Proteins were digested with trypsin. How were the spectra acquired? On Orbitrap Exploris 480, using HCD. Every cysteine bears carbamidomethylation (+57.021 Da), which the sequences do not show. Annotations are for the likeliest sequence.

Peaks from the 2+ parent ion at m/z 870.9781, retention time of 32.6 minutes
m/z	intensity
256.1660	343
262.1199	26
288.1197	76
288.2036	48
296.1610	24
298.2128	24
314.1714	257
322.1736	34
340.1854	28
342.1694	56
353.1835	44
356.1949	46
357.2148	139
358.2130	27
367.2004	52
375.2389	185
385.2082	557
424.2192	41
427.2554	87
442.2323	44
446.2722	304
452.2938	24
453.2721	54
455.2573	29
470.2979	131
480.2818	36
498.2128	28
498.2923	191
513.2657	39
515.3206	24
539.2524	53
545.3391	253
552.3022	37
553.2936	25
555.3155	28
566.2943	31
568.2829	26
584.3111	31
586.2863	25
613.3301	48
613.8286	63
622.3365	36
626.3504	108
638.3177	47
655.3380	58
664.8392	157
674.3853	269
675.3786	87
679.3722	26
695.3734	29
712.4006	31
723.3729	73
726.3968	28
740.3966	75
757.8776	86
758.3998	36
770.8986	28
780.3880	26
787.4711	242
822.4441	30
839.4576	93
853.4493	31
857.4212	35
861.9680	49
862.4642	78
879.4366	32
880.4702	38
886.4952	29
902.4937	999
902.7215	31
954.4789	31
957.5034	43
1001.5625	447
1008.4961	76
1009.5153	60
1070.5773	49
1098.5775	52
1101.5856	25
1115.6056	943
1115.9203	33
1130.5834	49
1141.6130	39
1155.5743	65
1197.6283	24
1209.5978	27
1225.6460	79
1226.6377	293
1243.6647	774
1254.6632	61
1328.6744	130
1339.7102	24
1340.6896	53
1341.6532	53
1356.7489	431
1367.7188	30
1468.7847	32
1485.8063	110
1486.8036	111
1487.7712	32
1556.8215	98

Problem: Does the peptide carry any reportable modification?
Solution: No modification to report.

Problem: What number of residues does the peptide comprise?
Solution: Peptide length = 16 residues.

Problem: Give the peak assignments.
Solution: 288.20 (y2 +LR) | 375.24 (y3 +S) | 446.27 (y4 +A) | 545.34 (y5 +V) | 674.39 (y6 +E) | 787.47 (y7 +L) | 902.49 (y8 +D) | 1001.56 (y9 +V) | 1115.61 (y10 +N) | 1243.66 (y11 +Q) | 622.34 (y11++) | 1356.75 (y12 +L) | 1556.82 (y14 +AE) | 256.17 (b3 +ALA) | 385.21 (b4 +E) | 498.29 (b5 +L) | 626.35 (b6 +Q) | 740.40 (b7 +N) | 839.46 (b8 +V) | 954.48 (b9 +D) | 358.21 (y3-NH3) | 1098.58 (y10-NH3) | 1225.65 (y11-H2O) | 1226.64 (y11-NH3) | 613.33 (y11-H2O++) | 613.83 (y11-NH3++) | 1339.71 (y12-NH3) | 367.20 (b4-H2O) | 480.28 (b5-H2O) | 723.37 (b7-NH3) | 822.44 (b8-NH3) | 357.21 (a4) | 470.30 (a5) | 712.40 (a7) | 861.97 (parent-H2O++) | 862.46 (parent-NH3++) | 296.16 (int. LAE-H2O) | 314.17 (int. LAE) | 356.19 (int. LQN) | 427.26 (int. LAEL) | 442.23 (int. AELQ)

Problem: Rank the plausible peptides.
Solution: ALAELQNVDLEVASLR [very strong]

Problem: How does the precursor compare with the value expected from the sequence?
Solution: The error is -0.1 ppm, given a calculated m/z of 870.9782.